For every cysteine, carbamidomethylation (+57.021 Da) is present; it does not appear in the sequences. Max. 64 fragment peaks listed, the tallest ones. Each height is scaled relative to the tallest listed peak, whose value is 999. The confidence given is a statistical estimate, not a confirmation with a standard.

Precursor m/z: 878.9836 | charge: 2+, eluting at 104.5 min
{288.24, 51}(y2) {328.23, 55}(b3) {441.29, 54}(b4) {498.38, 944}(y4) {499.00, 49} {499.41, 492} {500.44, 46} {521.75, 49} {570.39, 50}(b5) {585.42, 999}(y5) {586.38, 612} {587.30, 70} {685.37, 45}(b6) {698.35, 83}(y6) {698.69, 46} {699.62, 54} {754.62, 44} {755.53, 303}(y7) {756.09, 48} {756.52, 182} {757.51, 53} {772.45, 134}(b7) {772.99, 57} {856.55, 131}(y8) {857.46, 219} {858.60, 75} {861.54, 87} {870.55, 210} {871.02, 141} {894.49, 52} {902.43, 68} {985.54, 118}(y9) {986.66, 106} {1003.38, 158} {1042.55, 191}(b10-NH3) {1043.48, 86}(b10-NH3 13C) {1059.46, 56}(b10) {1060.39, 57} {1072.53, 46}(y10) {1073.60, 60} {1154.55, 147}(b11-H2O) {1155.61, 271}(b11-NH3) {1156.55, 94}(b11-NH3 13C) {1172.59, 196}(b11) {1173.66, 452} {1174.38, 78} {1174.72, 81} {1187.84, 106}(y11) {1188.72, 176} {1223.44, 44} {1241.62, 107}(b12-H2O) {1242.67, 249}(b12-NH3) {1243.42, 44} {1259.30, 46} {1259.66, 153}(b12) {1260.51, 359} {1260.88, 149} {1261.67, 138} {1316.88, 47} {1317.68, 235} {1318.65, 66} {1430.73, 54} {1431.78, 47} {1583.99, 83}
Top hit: TILIEDSETGLSPLLR [99%]
Elemental formula: C77H133N19O27
Theoretical neutral mass: 1755.9618 Da
Mass error: -5.2 ppm
Explained intensity: 48%
Cleavages seen: 11 of 15
Taxon: Prymnesium parvum
Neutral mass: 1755.953 Da

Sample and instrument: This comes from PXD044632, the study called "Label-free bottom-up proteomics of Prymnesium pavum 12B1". The analysed material came from Prymnesium parvum. Conditions of this sample: strain: 12B1; material: lyophilized cell pellet; extract: tryptic peptides (urea/SDS lysate). Protein cleavage by trypsin. Which instrument and fragmentation? Orbitrap Fusion and CID. MS2 resolution: low (0.5 m/z tolerance).